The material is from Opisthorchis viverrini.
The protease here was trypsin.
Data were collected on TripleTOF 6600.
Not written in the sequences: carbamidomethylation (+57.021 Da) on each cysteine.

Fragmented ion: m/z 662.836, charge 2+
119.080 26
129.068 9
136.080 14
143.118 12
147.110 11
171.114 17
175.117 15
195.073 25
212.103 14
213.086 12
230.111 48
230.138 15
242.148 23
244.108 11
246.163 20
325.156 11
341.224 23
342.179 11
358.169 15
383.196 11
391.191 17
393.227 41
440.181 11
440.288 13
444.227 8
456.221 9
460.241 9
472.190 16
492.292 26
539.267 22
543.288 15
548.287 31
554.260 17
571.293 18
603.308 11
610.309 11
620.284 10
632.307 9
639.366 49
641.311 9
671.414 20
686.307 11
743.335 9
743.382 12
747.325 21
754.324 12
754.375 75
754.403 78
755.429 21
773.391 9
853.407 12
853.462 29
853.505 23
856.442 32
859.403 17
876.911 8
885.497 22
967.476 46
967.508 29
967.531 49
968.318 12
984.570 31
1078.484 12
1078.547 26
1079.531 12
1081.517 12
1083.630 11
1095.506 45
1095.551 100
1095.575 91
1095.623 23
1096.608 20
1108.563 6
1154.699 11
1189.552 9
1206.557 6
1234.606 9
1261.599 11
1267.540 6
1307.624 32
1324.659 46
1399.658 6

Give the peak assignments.
1095.55 (y9), 754.38 (y6), 639.37 (y5), 230.11 (b2), 393.23 (y3), 548.29 (y9++), 853.46 (y7), 967.51 (y8), 1078.55 (y9-NH3), 492.29 (y4), 539.27 (y9-H2O++), 571.29 (b5), 554.26 (b5-NH3), 175.12 (y1), 358.17 (b3), 543.29 (a5), 212.10 (b2-H2O), 213.09 (b2-NH3), 1079.53 (b9), 603.31 (y10-H2O++), 686.31 (b6), 342.18 (int(QNV))

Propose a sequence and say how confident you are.
TQQNVDFVFAR, probability 99%

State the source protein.
Ras family protein (T265_00011, A0A075AJX1), residues 192 to 202 (shared; other genes: 1).

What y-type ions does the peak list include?
y1, y3, y4, y5, y6, y7, y8 and y9.

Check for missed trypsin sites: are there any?
Zero.